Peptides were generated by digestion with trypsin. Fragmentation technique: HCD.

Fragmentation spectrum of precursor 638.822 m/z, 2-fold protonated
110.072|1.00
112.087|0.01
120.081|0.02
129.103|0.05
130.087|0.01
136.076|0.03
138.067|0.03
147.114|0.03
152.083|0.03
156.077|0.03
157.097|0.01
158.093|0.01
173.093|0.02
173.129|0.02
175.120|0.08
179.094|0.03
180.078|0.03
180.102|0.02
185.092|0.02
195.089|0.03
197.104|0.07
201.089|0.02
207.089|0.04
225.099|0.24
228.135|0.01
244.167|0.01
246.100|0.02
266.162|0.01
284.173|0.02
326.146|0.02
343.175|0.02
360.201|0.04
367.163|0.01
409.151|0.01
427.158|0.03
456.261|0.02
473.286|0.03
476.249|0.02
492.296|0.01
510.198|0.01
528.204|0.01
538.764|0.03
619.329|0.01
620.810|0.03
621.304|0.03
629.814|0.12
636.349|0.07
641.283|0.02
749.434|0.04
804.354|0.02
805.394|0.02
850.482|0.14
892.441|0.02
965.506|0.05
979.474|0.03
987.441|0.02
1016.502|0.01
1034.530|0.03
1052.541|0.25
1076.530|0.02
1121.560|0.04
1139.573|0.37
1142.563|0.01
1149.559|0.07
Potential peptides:
  HSSDTLYLGQR | 90%
Mods: none | Explained intensity: 77% | Backbone bonds with an ion: 9 of 10 | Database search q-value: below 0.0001 | Precursor neutral mass: 1275.629 Da
Assigned peaks: 110.07 is immonium H; 112.09 is immonium R-NH3; 136.08 is immonium Y; 158.09 is y1-NH3; 175.12 is y1; 197.10 is a2; 207.09 is b2-H2O; 225.10 is b2; 343.18 is y3-NH3; 360.20 is y3; 409.15 is b4-H2O; 427.16 is b4; 456.26 is y4-NH3; 473.29 is y4; 510.20 is b5-H2O; 528.20 is b5; 629.81 is precursor-H2O++; 636.35 is y5; 749.43 is y6; 804.35 is b7; 850.48 is y7; 965.51 is y8; 1034.53 is y9-H2O; 1052.54 is y9; 1121.56 is y10-H2O; 1139.57 is y10